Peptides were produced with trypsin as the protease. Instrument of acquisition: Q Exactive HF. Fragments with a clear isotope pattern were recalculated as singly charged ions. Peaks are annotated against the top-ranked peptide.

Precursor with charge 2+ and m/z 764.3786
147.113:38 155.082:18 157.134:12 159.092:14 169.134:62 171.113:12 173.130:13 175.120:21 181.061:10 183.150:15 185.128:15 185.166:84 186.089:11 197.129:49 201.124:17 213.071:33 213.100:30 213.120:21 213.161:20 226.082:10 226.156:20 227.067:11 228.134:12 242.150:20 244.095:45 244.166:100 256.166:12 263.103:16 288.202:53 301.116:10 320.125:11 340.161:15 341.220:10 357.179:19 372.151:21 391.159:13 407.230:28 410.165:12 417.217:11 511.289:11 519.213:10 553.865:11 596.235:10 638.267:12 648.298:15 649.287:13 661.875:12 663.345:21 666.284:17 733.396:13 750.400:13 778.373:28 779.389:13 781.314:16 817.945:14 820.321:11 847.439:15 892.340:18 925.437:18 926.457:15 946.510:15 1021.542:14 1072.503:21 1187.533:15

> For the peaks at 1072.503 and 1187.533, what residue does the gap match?
The peaks are 115.030 apart, matching aspartate (D) with residue mass 115.027.

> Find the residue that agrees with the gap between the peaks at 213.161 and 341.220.
The observed gap, 128.059, agrees with the residue mass of glutamine (Q), 128.059.

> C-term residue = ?
Residue: lysine (K).

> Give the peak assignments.
147.113  y(1)
244.166  y(2)
407.230  y(3)
663.345  y(6)
778.373  y(7)
925.437  y(8)
1072.503  y(9)
1187.533  y(10)
213.161  b(2)
341.220  b(3)
226.156  y(2)-H2O
649.287  y(11)-H2O++
185.166  a(2)
301.116  int DAN
357.179  int LQD
372.151  int DANA
391.159  int QDF

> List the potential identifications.
VLQDFFDANAYPK
How sure: very strong, 99%